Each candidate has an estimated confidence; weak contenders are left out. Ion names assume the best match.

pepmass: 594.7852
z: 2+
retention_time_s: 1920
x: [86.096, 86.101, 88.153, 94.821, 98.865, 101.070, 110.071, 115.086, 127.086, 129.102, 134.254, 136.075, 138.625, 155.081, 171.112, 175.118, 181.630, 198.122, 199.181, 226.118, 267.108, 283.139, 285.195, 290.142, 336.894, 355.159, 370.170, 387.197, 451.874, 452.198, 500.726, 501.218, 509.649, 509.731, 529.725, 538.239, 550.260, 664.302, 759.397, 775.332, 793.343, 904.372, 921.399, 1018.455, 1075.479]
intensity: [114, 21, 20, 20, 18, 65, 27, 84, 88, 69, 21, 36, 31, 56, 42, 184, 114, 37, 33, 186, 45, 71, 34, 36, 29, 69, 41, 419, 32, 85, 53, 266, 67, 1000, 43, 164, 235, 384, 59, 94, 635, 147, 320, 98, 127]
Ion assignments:
175.118 → y1 +R
290.142 → y2 +D
387.197 → y3 +P
550.260 → y4 +Y
664.302 → y5 +N
793.343 → y6 +E
921.399 → y7 +Q
1018.455 → y8 +P
509.731 → y8 2+
1075.479 → y9 +G
538.239 → y9 2+
171.112 → b2 +LG
370.170 → y3-NH3
775.332 → y6-H2O
904.372 → y7-NH3
452.198 → y7-H2O 2+
500.726 → y8-H2O 2+
501.218 → y8-NH3 2+
529.725 → y9-NH3 2+
127.086 → int(GP-CO)
155.081 → int(GP)
198.122 → int(PQ-CO)
226.118 → int(PQ)
283.139 → int(GPQ)
355.159 → int(PQE)
86.096 → immonium L/I
101.070 → immonium Q
136.075 → immonium Y
First choice: LGPQENYPDR (confidence 99%)
Mods: none; Molecular formula: C51H77N15O18; Monoisotopic mass: 1187.5571 Da; Error: -1.1 ppm; Share of listed intensity explained: 88%; Backbone bonds with an ion: 9 of 9; From protein: Beta-galactosidase (lacZ, P00722); Residues: 901-910; Observed mass: 1187.556 Da; Specificity: one end was not made by the enzyme; Order not fixed by the main ion series: none

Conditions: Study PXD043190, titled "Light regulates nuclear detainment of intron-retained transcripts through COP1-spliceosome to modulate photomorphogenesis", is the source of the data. Sample species: Arabidopsis thaliana. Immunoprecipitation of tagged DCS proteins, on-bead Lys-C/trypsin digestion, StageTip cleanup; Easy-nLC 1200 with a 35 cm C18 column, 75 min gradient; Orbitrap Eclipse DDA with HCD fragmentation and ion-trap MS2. Recorded for this sample: genotype: DCS3 overexpression (HA tag); treatment: immunoprecipitation bait DCS3 (HA tag). Peptides were generated by digestion with trypsin. Fragmentation used: HCD.